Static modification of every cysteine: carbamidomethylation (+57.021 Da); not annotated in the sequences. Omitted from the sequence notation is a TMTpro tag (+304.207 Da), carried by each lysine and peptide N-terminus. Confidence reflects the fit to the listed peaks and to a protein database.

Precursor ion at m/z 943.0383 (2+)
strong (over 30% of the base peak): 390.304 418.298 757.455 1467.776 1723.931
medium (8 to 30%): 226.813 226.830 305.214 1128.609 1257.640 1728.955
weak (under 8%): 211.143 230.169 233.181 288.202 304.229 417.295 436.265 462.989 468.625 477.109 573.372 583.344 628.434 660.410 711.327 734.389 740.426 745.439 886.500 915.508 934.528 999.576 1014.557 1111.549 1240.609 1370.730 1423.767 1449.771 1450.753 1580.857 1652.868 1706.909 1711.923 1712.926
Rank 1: LPIENGAEPSATLIR
Certainty: 99%
Modifications: only the fixed ones
Mass error: -1.1 ppm
Bonds covered: 9 of 14
Protein: Putative lipoprotein (Bd2031, Q6MLH9)
Precursor neutral mass: 1884.062 Da
Order taken from the database: E4-N5, G6-A7, A11-L13, I14-R15
Peak identities: 211.14 int. PI, 288.20 y2, 305.21 intact tag, 390.30 a1, 418.30 b1, 573.37 y5, 583.34 int. PSATLI, 628.43 b3, 660.41 y6, 734.39 y14 2+, 740.43 y7-NH3, 757.46 y7, 886.50 y8, 934.53 parent-NH3 2+, 999.58 b7, 1014.56 y10, 1128.61 b8, 1240.61 y12-NH3, 1257.64 y12, 1370.73 y13, 1449.77 y14-H2O, 1450.75 y14-NH3, 1467.78 y14, 1580.86 b13-NH3

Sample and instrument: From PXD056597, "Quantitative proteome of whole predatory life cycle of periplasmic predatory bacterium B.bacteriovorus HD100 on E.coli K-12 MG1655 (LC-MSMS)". organism=Bdellovibrio bacteriovorus HD100. Proteins were subjected to digestion with trypsin. Tandem mass spectra were obtained on Orbitrap Fusion Lumos.